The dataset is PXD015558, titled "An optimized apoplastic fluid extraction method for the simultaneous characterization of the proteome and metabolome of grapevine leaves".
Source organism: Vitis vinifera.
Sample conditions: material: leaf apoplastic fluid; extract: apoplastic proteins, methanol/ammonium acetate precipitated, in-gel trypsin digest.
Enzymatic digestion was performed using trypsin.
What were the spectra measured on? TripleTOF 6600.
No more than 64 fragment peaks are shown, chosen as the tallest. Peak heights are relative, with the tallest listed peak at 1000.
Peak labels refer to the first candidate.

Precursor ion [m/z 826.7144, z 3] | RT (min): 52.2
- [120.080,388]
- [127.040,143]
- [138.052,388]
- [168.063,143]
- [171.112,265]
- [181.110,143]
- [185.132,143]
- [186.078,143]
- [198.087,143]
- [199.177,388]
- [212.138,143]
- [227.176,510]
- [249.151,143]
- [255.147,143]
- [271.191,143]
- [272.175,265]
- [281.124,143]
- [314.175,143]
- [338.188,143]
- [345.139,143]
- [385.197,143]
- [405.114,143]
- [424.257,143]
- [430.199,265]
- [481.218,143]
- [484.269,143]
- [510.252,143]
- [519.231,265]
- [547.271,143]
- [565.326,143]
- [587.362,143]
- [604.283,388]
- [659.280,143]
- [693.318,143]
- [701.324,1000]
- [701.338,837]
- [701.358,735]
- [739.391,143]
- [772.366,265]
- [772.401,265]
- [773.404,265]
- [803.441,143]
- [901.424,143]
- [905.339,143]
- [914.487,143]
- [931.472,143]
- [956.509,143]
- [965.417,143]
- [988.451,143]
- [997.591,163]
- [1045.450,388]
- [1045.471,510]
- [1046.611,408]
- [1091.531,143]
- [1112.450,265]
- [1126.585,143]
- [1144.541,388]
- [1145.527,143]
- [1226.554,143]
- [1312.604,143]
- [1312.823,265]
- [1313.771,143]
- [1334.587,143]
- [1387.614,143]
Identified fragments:
- 272.175: y2
- 547.271: y5
- 604.283: y6
- 701.338: y7
- 772.366: y8
- 901.424: y9
- 988.451: y10
- 1045.471: y11
- 1144.541: y12
- 1387.614: y14
- 171.112: b2
- 484.269: b5
- 931.472: b8
- 1091.531: b9
- 1334.587: b11
- 255.147: y2-NH3
- 1145.527: y21-H2O++
- 314.175: int. ALE
- 345.139: int. GSEA
- 519.231: int. AWNF
- 120.080: Imm-F
Likeliest peptide: VALEAWNFC(+57.02)NEVGSEAPGMGSPR, 99%
Formula: C106H160N30O35S2
Calculated monoisotopic mass: 2477.1104 Da
Error: +4.4 ppm
Share of listed intensity explained: 36%
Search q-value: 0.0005
Measured neutral mass: 2477.121 Da